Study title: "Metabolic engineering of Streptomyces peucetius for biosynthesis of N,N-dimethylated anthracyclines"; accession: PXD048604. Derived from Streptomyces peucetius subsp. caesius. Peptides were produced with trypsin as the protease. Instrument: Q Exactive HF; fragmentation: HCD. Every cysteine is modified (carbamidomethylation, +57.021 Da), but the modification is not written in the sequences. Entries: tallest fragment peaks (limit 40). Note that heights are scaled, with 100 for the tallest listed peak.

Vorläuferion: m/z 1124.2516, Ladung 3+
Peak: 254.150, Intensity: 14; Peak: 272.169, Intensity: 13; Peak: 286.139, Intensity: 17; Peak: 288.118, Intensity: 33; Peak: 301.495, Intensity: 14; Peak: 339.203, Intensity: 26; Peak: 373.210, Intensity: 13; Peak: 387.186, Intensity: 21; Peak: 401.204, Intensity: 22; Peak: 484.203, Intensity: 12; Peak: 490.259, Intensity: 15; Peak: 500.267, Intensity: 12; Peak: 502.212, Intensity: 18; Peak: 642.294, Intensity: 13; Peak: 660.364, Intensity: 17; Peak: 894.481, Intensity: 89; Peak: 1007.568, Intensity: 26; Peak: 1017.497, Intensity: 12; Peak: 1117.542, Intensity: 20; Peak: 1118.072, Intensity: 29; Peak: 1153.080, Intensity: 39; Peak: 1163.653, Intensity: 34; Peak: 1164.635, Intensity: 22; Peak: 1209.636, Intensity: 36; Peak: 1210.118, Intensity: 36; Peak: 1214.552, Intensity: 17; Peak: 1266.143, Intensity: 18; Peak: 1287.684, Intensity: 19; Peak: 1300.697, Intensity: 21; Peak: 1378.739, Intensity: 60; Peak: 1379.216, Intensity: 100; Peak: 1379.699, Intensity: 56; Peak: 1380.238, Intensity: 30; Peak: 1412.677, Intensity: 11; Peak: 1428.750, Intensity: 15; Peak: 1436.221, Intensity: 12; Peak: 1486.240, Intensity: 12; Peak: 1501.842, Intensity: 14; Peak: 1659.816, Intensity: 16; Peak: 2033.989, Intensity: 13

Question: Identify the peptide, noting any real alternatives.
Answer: ITGEVDPQLLATVTSWCAQHGVLPHGISVER
Confidence in the match: 0.99

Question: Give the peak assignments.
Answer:
894.481  y8
1378.739  y25²⁺
1153.080  y21²⁺
1209.636  y22²⁺
1163.653  y11
288.118  TGE internal
339.203  PQL internal
1007.568  y9
401.204  b4
387.186  TGEV internal
1300.697  y12
1117.542  y20²⁺
1266.143  y23²⁺
660.364  y6
286.139  GEV internal
1659.816  y15
490.259  y4
1428.750  y13
254.150  b3-H2O
2033.989  y18
1436.221  y26²⁺
500.267  b5
1017.497  y18²⁺

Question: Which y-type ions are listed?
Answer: y4, y6, y8, y9, y11, y12, y13, y15, y18, y20, y21, y22, y23, y25 and y26.

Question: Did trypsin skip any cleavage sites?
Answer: No missed cleavages.

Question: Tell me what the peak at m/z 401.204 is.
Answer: That's b4 at m/z 401.204, in other words the first 4 residues (ITGE), charge 1+.

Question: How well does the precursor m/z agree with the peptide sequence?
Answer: Calculated m/z: 1124.2453; error: +5.6 ppm.